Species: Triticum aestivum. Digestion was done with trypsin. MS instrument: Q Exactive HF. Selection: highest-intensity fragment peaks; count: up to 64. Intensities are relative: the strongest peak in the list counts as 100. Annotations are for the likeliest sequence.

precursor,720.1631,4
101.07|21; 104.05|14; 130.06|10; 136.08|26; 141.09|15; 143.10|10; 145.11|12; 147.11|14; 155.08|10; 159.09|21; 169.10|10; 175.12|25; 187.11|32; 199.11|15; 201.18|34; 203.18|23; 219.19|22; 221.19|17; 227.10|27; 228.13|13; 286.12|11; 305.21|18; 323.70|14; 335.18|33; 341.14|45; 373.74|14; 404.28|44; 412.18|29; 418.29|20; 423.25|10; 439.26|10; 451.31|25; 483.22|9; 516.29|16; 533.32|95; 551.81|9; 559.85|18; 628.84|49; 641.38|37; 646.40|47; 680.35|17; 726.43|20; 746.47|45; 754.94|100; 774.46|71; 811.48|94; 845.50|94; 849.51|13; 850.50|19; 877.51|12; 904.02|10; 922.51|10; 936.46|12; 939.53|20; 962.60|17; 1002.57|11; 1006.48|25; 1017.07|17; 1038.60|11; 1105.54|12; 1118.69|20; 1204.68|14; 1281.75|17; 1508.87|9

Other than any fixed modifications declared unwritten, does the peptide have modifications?
Yes. What should be reported: an iTRAQ 8-plex tag on the N-terminus and an iTRAQ 8-plex tag on K20.

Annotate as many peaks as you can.
imm(Q)	101.07
imm(Y)	136.08
internal AP	169.10
y1	175.12
internal PE-CO	199.11
internal PE	227.10
internal LN	228.13
internal PEN	341.14
b1	404.28
internal APEN	412.18
b2	533.32
y7++	559.85
y8++	641.38
b3	646.40
y10++	726.43
a4	746.47
y11++	754.94
b4	774.46
y12++	811.48
b5	845.50
y4	849.51
y14++	904.02
y5	962.60
y16++	1017.07
y7	1118.69
y8	1281.75
y11	1508.87

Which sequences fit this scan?
[iTRAQ8plex]-VEIQAPENALGGIYGVLNQK[iTRAQ8plex]R
Estimated confidence: 0.99